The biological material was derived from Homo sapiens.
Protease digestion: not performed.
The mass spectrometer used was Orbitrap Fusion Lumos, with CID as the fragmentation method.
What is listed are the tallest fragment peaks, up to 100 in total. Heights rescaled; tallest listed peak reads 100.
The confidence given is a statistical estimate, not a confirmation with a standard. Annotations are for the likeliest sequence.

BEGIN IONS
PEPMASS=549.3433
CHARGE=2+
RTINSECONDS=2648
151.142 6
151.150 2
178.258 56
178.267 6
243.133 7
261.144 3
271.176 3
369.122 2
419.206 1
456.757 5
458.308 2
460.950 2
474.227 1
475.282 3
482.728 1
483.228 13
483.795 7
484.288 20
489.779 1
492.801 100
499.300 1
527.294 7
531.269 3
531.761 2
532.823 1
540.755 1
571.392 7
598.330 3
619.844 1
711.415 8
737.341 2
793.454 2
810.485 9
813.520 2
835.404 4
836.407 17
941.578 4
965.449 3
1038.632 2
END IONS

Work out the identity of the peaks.
571.392 -> y5; 813.520 -> y7 +LE; 941.578 -> y8 +Q; 527.294 -> b4; 598.330 -> b5 +A; 711.415 -> b6 +I; 810.485 -> b7 +V; 483.795 -> b8++ +R; 271.176 -> y2-NH3; 793.454 -> b7-NH3; 475.282 -> b8-NH3++; 499.300 -> a4

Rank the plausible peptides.
RQLEAIVRI
P(correct): 0.99

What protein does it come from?
DNA replication licensing factor MCM5 (MCM5, P33992), residues 611 to 619.

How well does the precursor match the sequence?
Compared with the calculated m/z (549.3431), the error amounts to +0.3 ppm.

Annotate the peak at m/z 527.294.
m/z 527.294 = b4; the first 4 residues (RQLE), charge 1+.

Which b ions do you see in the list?
b4, b5, b6, b7 and b8.